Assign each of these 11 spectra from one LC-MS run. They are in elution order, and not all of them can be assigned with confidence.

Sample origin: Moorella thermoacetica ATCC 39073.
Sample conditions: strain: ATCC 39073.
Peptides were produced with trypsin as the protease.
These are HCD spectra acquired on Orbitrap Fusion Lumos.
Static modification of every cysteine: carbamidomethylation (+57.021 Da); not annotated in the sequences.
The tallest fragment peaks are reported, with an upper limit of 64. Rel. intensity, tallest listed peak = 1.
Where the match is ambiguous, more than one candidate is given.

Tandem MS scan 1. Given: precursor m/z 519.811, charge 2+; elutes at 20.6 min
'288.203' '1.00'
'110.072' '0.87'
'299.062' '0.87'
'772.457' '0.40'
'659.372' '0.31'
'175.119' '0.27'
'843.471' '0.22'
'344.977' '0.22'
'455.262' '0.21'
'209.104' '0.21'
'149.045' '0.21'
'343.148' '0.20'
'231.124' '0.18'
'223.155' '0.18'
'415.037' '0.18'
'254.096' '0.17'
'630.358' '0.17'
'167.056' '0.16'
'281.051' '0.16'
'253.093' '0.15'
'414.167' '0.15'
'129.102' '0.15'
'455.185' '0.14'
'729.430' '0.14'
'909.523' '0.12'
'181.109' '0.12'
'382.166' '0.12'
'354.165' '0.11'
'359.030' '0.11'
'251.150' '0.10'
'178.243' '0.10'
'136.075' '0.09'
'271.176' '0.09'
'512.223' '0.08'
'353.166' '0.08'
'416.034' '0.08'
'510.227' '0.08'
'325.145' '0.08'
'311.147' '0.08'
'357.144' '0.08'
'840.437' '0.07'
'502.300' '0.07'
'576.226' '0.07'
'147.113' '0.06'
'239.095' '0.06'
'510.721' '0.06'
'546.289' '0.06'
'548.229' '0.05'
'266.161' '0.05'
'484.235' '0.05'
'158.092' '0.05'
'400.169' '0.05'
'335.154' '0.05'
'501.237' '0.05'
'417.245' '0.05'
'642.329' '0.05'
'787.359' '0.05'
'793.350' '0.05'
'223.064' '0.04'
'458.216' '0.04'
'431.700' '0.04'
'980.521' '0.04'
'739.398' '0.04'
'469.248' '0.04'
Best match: KHILEELR selected as M+1
Estimated probability: 0.99
Could also be: none found
Modifications: none; Order not fixed by the main ion series: none
Identified fragments: 110.072 [immonium H]; 158.092 [y1-NH3]; 175.119 [y1]; 266.161 [b2]; 271.176 [y2-NH3]; 288.203 [y2]; 417.245 [y3]; 455.262 [y7++]; 546.289 [y4]; 659.372 [y5]; 772.457 [y6]; 909.523 [y7]

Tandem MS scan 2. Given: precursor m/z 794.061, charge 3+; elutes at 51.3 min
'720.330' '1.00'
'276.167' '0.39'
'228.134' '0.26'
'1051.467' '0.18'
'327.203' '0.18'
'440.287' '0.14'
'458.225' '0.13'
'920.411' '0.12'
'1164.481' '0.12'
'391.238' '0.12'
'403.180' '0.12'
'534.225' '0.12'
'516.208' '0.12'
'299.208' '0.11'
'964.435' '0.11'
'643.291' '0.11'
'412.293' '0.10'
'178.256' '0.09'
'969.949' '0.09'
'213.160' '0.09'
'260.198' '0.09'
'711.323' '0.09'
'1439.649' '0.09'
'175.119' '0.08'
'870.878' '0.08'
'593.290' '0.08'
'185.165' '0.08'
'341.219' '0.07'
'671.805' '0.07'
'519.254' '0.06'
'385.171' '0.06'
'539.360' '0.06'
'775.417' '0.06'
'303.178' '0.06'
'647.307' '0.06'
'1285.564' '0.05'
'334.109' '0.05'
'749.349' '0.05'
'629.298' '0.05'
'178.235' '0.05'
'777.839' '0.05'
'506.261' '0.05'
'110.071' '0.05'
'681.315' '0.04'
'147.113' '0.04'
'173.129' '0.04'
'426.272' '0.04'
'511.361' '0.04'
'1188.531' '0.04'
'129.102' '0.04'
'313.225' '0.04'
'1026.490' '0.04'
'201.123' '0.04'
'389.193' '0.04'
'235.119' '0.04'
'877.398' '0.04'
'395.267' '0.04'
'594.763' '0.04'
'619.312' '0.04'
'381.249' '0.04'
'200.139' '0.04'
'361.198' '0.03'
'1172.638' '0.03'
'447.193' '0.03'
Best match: GGLVLVVADDPGPHSSQTEQDTR selected as M+2
Estimated probability: 0.99
Could also be: none found
Modifications: none; Order not fixed by the main ion series: G1-L3, A8-D9, T18-E19, Q20-D21
Identified fragments: 110.071 [immonium H]; 175.119 [y1]; 185.165 [int. LV-CO]; 200.139 [a3]; 213.160 [int. LV]; 228.134 [b3]; 235.119 [int. PH]; 276.167 [y2]; 299.208 [a4]; 327.203 [b4]; 389.193 [int. PGPH]; 412.293 [a5]; 440.287 [b5]; 511.361 [a6]; 519.254 [y4]; 539.360 [b6]; 594.763 [y10++]; 643.291 [y11++]; 671.805 [y12++]; 711.323 [y13-H2O++]; 720.330 [y13++]; 749.349 [y6]; 777.839 [y14++]; 870.878 [y16++]; 877.398 [y7]; 920.411 [y17++]; 964.435 [y8]; 969.949 [y18++]; 1026.490 [y19++]; 1051.467 [y9]; 1172.638 [b13-H2O]; 1188.531 [y10]; 1285.564 [y11]; 1439.649 [y13]

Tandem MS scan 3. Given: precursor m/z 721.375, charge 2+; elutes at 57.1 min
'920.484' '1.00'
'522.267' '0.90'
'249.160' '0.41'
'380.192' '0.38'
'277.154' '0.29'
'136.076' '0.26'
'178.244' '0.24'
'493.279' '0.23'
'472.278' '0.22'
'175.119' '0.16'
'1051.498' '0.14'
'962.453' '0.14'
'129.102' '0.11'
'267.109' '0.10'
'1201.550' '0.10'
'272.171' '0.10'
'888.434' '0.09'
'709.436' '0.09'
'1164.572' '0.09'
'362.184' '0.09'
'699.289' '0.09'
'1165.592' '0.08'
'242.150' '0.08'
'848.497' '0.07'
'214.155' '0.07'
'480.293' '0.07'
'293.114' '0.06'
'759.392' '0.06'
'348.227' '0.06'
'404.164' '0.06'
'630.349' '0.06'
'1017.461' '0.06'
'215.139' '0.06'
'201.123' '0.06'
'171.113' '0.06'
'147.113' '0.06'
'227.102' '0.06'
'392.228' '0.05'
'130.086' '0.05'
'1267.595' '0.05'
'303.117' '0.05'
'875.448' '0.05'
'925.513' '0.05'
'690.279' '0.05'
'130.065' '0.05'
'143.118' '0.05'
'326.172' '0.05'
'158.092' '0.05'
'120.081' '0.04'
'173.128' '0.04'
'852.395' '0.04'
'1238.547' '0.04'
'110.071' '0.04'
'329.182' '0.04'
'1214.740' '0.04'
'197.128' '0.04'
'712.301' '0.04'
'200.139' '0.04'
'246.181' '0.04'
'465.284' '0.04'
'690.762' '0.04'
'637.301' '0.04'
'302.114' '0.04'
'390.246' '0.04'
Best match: LYIYEEGTPEVK selected as M+1
Estimated probability: 0.90
Could also be: none found
Modifications: none; Order not fixed by the main ion series: L1-Y2, G7-T8, P9-E10
Identified fragments: 129.102 [y1-H2O]; 130.086 [y1-NH3]; 136.076 [immonium Y]; 147.113 [y1]; 246.181 [y2]; 249.160 [a2]; 277.154 [b2]; 326.172 [int. PEV]; 380.192 [y7++]; 390.246 [b3]; 472.278 [y4]; 630.349 [y6]; 759.392 [y7]; 888.434 [y8]; 1051.498 [y9]; 1164.572 [y10]

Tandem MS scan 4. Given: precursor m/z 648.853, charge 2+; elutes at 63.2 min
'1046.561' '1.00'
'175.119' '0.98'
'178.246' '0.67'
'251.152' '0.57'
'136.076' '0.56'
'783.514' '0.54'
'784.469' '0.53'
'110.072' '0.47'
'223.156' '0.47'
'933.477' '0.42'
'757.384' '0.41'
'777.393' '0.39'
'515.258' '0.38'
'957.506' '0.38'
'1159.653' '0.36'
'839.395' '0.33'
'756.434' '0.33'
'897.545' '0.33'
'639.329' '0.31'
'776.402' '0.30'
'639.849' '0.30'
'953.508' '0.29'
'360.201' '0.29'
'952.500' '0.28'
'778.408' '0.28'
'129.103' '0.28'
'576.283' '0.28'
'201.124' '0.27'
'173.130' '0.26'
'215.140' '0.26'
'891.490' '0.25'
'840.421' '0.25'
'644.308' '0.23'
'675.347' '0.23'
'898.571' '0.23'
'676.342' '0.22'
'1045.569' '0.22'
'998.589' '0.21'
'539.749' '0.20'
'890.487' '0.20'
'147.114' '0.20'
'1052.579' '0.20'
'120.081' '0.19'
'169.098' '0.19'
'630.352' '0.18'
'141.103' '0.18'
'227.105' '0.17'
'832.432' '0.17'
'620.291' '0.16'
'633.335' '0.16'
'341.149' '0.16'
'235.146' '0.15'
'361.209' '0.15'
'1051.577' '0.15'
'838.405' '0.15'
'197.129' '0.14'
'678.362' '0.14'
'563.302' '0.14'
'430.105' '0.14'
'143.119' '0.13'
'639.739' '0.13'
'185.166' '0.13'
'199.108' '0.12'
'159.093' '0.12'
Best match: GLPASILEPAGDR selected as M+1
Estimated probability: 0.95
Could also be: none found
Modifications: none; Order not fixed by the main ion series: G1-L2, P3-A4, S5-I6, P9-D12
Identified fragments: 143.119 [a2]; 175.119 [y1]; 515.258 [y5]; 563.302 [y11++]; 639.849 [precursor-NH3++]; 644.308 [y6]; 757.384 [y7]; 957.506 [y9]

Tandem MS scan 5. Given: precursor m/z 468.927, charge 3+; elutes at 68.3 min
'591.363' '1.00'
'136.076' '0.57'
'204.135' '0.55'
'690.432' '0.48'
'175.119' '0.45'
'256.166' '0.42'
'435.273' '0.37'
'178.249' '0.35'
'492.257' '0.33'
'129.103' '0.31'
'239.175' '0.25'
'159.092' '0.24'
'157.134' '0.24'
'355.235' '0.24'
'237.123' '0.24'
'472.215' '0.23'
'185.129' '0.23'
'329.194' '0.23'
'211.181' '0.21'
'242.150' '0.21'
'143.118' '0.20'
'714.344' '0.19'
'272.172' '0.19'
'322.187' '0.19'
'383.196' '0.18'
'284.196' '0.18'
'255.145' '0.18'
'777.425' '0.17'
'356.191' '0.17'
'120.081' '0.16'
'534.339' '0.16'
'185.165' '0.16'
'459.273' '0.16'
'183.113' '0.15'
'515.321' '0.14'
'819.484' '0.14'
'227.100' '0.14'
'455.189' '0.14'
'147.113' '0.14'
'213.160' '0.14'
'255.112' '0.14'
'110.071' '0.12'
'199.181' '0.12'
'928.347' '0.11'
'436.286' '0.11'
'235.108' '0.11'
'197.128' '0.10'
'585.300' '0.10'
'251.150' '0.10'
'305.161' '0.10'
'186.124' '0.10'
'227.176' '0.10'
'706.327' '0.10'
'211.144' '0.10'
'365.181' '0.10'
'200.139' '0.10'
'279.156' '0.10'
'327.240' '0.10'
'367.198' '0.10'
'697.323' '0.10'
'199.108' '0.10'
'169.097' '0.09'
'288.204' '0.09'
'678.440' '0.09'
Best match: DKNNLEVGVLFR selected as M+1
Estimated probability: 0.99
Could also be: none found
Modifications: none; Order not fixed by the main ion series: D1-N4
Identified fragments: 120.081 [immonium F]; 175.119 [y1]; 227.100 [b2-NH3]; 256.166 [int. VGV]; 305.161 [y2-NH3]; 322.187 [y2]; 435.273 [y3]; 455.189 [b4-NH3]; 472.215 [b4]; 534.339 [y4]; 585.300 [b5]; 591.363 [y5]; 690.432 [y6]; 697.323 [b6-NH3]; 714.344 [b6]

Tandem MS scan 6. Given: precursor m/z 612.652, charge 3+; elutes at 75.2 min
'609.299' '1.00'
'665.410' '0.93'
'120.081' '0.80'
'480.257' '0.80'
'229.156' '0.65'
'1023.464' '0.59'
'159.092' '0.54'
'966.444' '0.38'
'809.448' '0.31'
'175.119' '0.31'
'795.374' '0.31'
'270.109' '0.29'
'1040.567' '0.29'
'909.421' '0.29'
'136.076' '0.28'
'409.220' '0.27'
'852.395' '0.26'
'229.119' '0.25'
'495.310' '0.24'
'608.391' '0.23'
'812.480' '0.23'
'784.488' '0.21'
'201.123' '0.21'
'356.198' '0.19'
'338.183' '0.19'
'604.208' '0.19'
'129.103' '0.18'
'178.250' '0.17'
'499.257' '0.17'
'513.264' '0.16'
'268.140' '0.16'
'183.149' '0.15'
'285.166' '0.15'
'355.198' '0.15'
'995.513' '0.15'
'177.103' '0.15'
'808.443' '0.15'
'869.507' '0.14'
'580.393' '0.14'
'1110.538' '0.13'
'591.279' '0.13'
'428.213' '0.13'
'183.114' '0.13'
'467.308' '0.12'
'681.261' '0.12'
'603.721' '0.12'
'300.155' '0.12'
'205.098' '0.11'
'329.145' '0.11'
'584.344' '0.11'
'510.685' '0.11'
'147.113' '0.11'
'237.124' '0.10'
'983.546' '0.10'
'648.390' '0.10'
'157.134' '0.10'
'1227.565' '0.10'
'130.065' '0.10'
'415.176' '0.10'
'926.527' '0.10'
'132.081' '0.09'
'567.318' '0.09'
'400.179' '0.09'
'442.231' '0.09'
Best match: QRPILGFGGGGWEAAYR selected as M+1
Estimated probability: 0.80
Could also be: QRPLLGFGGGGWEAAYR selected as M+1 - 0.15
The sequence fits with Ile and with Leu.
Identified fragments (top candidate): 120.081 [immonium F]; 136.076 [immonium Y]; 159.092 [immonium W]; 175.119 [y1]; 177.103 [int. GF-CO]; 205.098 [int. GF]; 268.140 [b2-NH3]; 285.166 [b2]; 338.183 [y2]; 409.220 [y3]; 467.308 [a4]; 480.257 [y4]; 495.310 [b4]; 580.393 [a5]; 608.391 [b5]; 609.299 [y5]; 648.390 [b6-NH3]; 665.410 [b6]; 784.488 [a7]; 795.374 [y6]; 812.480 [b7]; 852.395 [y7]; 869.507 [b8]; 909.421 [y8]; 926.527 [b9]; 966.444 [y9]; 983.546 [b10]; 1023.464 [y10]; 1040.567 [b11]; 1227.565 [y12]

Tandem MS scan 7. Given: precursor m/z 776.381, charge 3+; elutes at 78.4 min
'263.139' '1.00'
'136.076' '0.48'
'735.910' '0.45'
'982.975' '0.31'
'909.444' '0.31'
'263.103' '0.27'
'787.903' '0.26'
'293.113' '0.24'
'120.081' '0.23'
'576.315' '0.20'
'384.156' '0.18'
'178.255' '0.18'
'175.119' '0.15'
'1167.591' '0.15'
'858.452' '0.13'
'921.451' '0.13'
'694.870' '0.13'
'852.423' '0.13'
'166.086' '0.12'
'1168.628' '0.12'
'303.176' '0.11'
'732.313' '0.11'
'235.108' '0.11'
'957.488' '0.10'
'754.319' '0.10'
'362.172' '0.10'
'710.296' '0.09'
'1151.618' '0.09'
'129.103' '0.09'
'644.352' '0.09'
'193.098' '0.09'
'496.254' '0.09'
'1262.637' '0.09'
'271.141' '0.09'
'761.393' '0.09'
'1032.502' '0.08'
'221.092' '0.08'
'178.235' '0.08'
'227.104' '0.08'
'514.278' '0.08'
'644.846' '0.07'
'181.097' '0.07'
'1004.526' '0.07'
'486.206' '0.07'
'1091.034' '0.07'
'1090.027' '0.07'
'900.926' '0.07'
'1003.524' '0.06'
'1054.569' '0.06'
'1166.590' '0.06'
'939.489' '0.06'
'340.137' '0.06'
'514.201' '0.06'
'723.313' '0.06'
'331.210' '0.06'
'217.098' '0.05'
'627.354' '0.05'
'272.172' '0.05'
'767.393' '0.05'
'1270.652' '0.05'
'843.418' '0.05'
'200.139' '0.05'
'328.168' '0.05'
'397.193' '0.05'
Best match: FDVFNEGETPLRPGENTFTR selected as M+1
Estimated probability: 0.99
Could also be: none found
Modifications: none; Order not fixed by the main ion series: G7-E8, T9-R12, P13-T19
Identified fragments: 120.081 [immonium F]; 175.119 [y1]; 235.108 [a2]; 263.103 [b2]; 362.172 [b3]; 694.870 [y12++]; 787.903 [y14++]; 843.418 [y15-H2O++]; 852.423 [y15++]; 900.926 [y16-NH3++]; 909.444 [y16++]; 921.451 [y8]; 982.975 [y17++]; 1090.027 [y19++]; 1270.652 [y11-NH3]

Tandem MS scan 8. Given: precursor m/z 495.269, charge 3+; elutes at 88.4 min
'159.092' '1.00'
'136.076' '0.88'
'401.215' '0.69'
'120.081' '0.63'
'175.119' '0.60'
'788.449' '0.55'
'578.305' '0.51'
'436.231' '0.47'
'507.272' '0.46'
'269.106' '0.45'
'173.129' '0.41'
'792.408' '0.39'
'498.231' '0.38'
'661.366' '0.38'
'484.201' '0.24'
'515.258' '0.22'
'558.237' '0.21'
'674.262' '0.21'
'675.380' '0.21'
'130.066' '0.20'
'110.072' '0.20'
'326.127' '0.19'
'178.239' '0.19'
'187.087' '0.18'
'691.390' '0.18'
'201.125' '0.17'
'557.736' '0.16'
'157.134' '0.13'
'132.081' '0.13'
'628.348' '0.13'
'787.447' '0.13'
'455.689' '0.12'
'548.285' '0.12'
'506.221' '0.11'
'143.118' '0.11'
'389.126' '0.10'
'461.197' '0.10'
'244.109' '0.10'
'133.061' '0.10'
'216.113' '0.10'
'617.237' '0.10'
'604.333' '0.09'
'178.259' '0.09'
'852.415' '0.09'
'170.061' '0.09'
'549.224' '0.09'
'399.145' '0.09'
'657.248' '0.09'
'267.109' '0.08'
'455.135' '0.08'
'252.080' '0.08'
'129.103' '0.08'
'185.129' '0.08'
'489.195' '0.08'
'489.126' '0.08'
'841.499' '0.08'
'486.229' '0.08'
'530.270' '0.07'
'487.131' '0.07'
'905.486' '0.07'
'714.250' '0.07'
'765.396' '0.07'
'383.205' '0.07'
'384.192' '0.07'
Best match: EHPLALMLAAGGFR selected as M+1
Estimated probability: 0.99
Could also be: none found
Modifications: none; Order not fixed by the main ion series: E1-H2, P3-A5, G11-F13
Identified fragments: 110.072 [immonium H]; 120.081 [immonium F]; 175.119 [y1]; 267.109 [b2]; 436.231 [y4]; 507.272 [y5]; 530.270 [b5-H2O]; 548.285 [b5]; 578.305 [y6]; 661.366 [b6]; 691.390 [y7]; 792.408 [b7]; 905.486 [b8]

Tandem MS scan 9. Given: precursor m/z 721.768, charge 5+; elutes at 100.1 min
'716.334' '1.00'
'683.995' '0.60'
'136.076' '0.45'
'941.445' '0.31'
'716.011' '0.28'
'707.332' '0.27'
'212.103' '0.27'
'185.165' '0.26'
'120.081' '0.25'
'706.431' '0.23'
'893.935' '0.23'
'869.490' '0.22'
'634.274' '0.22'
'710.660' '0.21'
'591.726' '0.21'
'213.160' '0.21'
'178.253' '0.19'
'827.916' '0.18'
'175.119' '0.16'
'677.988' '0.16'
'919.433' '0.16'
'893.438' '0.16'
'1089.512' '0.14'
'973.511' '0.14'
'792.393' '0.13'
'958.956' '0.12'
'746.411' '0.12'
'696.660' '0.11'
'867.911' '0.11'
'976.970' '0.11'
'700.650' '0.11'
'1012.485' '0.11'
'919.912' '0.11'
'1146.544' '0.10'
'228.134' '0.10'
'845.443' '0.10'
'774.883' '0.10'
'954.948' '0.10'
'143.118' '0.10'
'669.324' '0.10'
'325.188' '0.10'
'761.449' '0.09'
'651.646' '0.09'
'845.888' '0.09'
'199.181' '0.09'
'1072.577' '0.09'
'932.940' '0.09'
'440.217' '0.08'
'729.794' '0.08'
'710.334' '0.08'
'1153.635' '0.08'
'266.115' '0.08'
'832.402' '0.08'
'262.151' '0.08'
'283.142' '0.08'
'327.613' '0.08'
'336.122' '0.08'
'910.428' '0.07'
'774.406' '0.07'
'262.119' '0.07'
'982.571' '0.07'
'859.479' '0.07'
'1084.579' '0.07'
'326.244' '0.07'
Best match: VILSQPNIDGYLLGGFMMANQEQWHHAHAVVK selected as M+1
Estimated probability: 0.85
Could also be: none found
Modifications: none; Order not fixed by the main ion series: V1-I2, S4-L13, G14-F16, N20-Q23, W24-H25, H26-K32
Identified fragments: 120.081 [immonium F]; 136.076 [immonium Y]; 185.165 [a2]; 213.160 [b2]; 228.134 [int. LGG]; 262.119 [int. GGF]; 325.188 [int. PNI]; 326.244 [b3]; 336.122 [int. DGY]; 440.217 [int. PNID]; 761.449 [y7]; 792.393 [y13++]; 827.916 [y14++]; 893.438 [y15++]; 893.935 [y15++ 13C]; 958.956 [y16++]; 1084.579 [y9]; 1089.512 [y19++]

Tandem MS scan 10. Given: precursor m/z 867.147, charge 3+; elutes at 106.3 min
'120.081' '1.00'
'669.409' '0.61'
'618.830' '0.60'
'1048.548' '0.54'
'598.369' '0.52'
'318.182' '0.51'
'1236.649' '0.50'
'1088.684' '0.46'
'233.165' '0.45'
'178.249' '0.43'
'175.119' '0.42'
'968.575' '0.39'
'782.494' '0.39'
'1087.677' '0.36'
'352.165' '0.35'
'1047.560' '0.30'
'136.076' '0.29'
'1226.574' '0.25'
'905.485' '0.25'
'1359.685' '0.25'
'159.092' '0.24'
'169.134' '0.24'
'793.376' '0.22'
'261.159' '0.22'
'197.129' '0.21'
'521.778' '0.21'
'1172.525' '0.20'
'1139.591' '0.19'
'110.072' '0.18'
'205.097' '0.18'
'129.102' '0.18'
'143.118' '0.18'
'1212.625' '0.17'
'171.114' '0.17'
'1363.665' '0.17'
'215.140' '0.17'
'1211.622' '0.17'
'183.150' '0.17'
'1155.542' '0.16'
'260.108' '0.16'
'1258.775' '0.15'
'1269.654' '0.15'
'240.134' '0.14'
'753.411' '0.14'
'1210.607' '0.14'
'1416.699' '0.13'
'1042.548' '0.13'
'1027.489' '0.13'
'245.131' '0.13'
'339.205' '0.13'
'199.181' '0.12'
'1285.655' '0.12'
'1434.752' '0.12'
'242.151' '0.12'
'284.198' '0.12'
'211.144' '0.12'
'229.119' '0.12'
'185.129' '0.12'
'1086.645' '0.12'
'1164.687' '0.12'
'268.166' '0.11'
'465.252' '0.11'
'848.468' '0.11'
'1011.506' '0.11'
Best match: FIGILIEHYGGSFPVWLAPVQVR selected as M+1
Estimated probability: 0.90
Could also be: none found
Modifications: none; Order not fixed by the main ion series: F1-I2, I4-F13, P14-V15, P19-V22
Identified fragments: 110.072 [immonium H]; 120.081 [immonium F]; 136.076 [immonium Y]; 159.092 [immonium W]; 175.119 [y1]; 233.165 [a2]; 261.159 [b2]; 268.166 [int. APV]; 284.198 [int. IGI]; 318.182 [b3]; 598.369 [y5]; 669.409 [y6]; 782.494 [y7]; 968.575 [y8]; 1164.687 [y10]; 1269.654 [b12-H2O]; 1434.752 [b13]

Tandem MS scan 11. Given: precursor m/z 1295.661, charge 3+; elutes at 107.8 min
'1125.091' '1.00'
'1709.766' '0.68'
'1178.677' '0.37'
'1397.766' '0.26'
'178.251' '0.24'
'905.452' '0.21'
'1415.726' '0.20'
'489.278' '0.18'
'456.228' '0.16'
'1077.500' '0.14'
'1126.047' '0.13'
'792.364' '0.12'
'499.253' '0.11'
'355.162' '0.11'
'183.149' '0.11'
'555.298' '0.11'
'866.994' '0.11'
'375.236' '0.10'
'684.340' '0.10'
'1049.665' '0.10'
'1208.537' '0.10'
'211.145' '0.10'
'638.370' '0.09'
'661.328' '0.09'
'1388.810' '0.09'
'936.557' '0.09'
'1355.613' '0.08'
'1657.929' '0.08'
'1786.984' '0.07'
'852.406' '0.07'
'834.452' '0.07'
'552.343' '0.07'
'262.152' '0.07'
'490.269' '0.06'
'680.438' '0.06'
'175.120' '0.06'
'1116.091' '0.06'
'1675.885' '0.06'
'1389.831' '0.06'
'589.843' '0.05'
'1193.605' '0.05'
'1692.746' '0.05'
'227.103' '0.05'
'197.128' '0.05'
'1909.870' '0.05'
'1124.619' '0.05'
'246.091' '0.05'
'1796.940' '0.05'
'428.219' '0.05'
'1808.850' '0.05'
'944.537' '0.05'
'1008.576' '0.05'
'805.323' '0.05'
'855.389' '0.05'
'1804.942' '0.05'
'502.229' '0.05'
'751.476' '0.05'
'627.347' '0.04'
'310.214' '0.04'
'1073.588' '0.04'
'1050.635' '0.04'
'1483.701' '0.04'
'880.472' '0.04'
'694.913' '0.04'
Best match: AVEQAKPVLLEPIMNVEITVPEQFMGDIMGDLNSR selected as M+1
Estimated probability: 0.95
Could also be: none found
Modifications: none; Order not fixed by the main ion series: A1-Q4, P7-L9, L10-E11, M14-N15, E17-I18, P21-Q23, G26-D27, G30-D31, L32-N33
Identified fragments: 175.120 [y1]; 183.149 [int. PI-CO]; 197.128 [int. PV]; 211.145 [int. PI]; 227.103 [int. EP]; 246.091 [int. MN]; 262.152 [y2]; 310.214 [int. PVL]; 355.162 [int. PEQ]; 428.219 [b4]; 456.228 [int. PIMN]; 489.278 [y4]; 499.253 [b5]; 502.229 [y9-NH3++]; 552.343 [int. PVLLE]; 555.298 [int. PIMNV]; 589.843 [b11++]; 627.347 [b6]; 638.370 [b12++]; 661.328 [y6]; 684.340 [int. PIMNVE]; 694.913 [b13++]; 792.364 [y7]; 855.389 [y15++]; 866.994 [b16++]; 905.452 [y8]; 936.557 [b9]; 1077.500 [y10]; 1126.047 [y20++]; 1178.677 [b11]; 1208.537 [y11]; 1355.613 [y12]; 1388.810 [b13]; 1692.746 [y15-NH3]; 1709.766 [y15]; 1808.850 [y16]; 1909.870 [y17]